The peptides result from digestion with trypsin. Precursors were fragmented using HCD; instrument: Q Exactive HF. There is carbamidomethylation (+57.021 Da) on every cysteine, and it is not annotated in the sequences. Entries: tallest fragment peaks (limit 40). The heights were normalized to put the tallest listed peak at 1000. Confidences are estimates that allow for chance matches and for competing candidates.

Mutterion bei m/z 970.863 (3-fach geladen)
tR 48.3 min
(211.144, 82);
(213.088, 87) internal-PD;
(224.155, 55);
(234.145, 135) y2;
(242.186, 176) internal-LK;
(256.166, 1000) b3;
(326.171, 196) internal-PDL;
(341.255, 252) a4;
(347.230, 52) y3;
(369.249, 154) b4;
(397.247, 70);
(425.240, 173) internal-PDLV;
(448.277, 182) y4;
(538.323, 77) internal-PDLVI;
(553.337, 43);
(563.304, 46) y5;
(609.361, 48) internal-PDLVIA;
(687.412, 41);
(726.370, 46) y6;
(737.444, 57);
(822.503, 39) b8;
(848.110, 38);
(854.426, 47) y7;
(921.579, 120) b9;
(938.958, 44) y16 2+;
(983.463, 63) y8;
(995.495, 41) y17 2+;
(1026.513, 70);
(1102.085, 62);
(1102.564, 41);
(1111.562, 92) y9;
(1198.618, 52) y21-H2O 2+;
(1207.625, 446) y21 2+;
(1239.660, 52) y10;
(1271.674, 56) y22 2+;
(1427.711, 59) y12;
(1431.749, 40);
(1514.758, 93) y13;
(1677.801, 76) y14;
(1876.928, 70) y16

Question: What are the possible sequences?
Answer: IAALKPDLVIAQYSGMKKEQYDTLSK
Match confidence: high, 99%